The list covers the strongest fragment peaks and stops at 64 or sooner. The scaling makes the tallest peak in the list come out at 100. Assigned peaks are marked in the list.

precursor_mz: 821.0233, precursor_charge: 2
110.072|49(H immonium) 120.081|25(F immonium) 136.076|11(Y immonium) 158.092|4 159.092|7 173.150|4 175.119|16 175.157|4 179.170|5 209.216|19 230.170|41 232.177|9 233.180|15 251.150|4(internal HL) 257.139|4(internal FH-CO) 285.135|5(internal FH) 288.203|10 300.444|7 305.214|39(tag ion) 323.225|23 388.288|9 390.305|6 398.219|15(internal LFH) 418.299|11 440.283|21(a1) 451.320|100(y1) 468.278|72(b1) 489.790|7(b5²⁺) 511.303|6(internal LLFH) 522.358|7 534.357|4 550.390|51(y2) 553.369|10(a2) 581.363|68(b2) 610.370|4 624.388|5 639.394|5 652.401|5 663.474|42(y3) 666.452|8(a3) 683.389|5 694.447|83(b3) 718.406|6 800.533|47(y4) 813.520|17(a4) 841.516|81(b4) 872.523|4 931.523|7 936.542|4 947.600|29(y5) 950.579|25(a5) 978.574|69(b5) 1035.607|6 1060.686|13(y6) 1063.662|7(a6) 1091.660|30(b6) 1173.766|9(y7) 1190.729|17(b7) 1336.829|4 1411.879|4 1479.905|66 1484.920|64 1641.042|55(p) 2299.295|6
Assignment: [+304.2071]-YLLFHLVK[+304.2071], 99%
Mods: a TMTpro tag on the N-terminus and a TMTpro tag on K8 | Elemental formula: C69[13C]14H131N13[15N]4O16 | Monoisotopic mass: 1640.0311 Da | Matched intensity: 72% | Bonds covered: 7 of 7 | Source protein: NADH dehydrogenase [ubiquinone] 1 alpha subcomplex subunit 9, mitochondrial (NDUFA9, Q16795) | Location: 271-278 | Precursor neutral mass: 1640.032 Da

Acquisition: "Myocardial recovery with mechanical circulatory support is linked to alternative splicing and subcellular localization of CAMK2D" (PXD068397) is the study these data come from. Source organism: Homo sapiens. enzyme=trypsin. Instrument for these spectra: Q Exactive HF-X. Processing: isotope clusters collapsed and converted to charge 1; other peaks left as measured.